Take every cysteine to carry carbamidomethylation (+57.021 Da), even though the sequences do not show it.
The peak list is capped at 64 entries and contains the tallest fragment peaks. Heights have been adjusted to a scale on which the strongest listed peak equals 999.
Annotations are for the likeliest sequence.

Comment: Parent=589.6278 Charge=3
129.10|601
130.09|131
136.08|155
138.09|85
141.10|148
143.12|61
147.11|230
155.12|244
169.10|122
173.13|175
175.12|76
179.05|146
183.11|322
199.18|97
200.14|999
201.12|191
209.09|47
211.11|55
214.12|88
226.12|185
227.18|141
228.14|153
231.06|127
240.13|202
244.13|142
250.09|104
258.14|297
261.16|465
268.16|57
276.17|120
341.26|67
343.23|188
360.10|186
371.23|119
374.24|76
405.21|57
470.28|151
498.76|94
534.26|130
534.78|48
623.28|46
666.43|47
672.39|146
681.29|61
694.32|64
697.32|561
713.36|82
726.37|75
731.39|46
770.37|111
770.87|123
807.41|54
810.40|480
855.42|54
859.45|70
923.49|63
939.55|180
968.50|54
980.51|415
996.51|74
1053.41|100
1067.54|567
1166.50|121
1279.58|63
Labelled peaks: y1 = 147.11 | y2 = 261.16 | y3 = 374.24 | y6 = 731.39 | y7 = 859.45 | y8 = 996.51 | y8 2+ = 498.76 | y9 = 1067.54 | y13 2+ = 770.37 | b2 = 228.14 | b12 2+ = 697.32 | y1-H2O = 129.10 | y1-NH3 = 130.09 | y2-NH3 = 244.13 | b2-NH3 = 211.11 | a2 = 200.14 | int(N[Deamidated]DE) = 360.10 | y13 2+ isotope = 770.87
Best candidate: NLN[Deamidated]DEIAHQDELINK
How sure: 75%
Other candidates: NLNDEIAHQDELINK selected as M+1 (prob. 5%)
A deamidated peptide is hard to tell from a heavier isotope of the unmodified one.
Measured neutral mass: 1765.862 Da

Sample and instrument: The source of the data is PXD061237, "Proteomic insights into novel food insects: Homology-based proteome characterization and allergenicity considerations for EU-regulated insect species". The sample: material: dried whole insect powder. Proteins were subjected to digestion with trypsin. Data were collected on Q Exactive HF.